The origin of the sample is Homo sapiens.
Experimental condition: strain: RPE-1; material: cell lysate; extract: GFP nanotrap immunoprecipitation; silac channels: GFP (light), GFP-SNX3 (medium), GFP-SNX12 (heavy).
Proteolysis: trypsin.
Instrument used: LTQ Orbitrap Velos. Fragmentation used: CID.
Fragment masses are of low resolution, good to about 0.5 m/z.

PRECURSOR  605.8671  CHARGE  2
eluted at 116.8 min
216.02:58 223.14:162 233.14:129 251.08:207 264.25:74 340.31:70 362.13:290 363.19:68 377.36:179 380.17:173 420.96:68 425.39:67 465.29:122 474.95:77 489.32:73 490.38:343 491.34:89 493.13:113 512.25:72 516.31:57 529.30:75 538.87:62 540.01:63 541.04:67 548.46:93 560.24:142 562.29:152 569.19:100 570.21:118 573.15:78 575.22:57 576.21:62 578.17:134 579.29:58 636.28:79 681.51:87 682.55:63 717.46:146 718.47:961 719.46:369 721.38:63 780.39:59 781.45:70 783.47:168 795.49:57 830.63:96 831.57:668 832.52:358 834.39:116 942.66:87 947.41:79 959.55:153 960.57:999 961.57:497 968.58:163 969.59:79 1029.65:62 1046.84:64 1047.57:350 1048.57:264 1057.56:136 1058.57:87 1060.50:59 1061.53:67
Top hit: YSEIDIILLK[Label:2H(4)]
Est. probability: 99%
Modifications: a SILAC label on K10
Calculated mass: 1209.7158 Da
Precursor mass error: +3.1 ppm
Backbone bonds with an ion: 8 of 9
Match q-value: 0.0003
Protein match: Transportin-2 (TNPO2, O14787)
Location: 308-317
Species: Homo sapiens
Annotation: 264.25: y(2) | 377.36: y(3) | 490.38: y(4) | 718.47: y(6) | 831.57: y(7) | 960.57: y(8) | 1047.57: y(9) | 251.08: b(2) | 380.17: b(3) | 493.13: b(4) | 721.38: b(6) | 834.39: b(7) | 947.41: b(8) | 1060.50: b(9) | 942.66: y(8)-H2O | 1029.65: y(9)-H2O | 233.14: b(2)-H2O | 362.13: b(3)-H2O | 223.14: a(2) | 465.29: a(4) | 363.19: b(3)-H2O iso1 | 491.34: y(4) iso1 | 719.46: y(6) iso1 | 832.52: y(7) iso1 | 961.57: y(8) iso1 | 1048.57: y(9) iso1